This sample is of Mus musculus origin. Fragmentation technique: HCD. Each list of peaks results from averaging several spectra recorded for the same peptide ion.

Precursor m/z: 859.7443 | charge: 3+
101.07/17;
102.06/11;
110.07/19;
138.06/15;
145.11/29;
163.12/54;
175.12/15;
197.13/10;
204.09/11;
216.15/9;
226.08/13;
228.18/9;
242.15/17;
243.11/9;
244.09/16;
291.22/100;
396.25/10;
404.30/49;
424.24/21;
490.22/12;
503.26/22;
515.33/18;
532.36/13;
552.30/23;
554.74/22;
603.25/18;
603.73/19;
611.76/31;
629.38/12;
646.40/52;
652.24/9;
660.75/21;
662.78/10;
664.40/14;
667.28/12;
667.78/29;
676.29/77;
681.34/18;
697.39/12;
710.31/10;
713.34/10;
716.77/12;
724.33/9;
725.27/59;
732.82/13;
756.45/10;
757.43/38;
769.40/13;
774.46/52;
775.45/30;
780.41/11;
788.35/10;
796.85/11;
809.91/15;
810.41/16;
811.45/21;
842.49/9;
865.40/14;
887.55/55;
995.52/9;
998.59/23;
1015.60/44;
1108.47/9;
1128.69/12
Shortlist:
- (itraq4)-AAHQES(ph)DNENEIQIQNQLK(itraq4) [0.99]
Mods: an iTRAQ 4-plex tag on the N-terminus, phosphorylation on S6 and an iTRAQ 4-plex tag on K19
Molecular formula: C98[13C]6H170N31[15N]2O41P
Calculated mass: 2576.2112 Da
Share of listed intensity explained: 71%
Bond coverage: 14 of 18
Source protein: Zinc finger MYM-type protein 4 (Zmym4, A2A791)
Location: 116-134
Species: Mus musculus
Order taken from the database: A2-H3, S6-E9
Fragment matches:
y1	291.22
b11-H3PO4²⁺	676.29
b11²⁺	725.27
y6	887.55
y4	646.40
y5	774.46
y2	404.30
y7	1015.60
y5-NH3	757.43
b10-H3PO4²⁺	611.76
tag ion	145.11
y7-NH3	998.59
b4	552.30
b9-H3PO4²⁺	554.74
b3	424.24
b10²⁺	660.75
b9²⁺	603.73
H immonium	110.07
y3-NH3	515.33
b5	681.34
Q immonium	101.07
int. IQ	242.15
int. NE	244.09
b7-H3PO4	865.40
b12-H3PO4²⁺	732.82
y3	532.36
int. NE-H2O	226.08
b8-H3PO4²⁺	490.22
y8	1128.69
y9²⁺	629.38
b11-NH3²⁺	716.77
b13-H3PO4²⁺	796.85
E immonium	102.06
a3	396.25
b9-H3PO4	1108.47
b1	216.15
int. QN	243.11
b10-NH3²⁺	652.24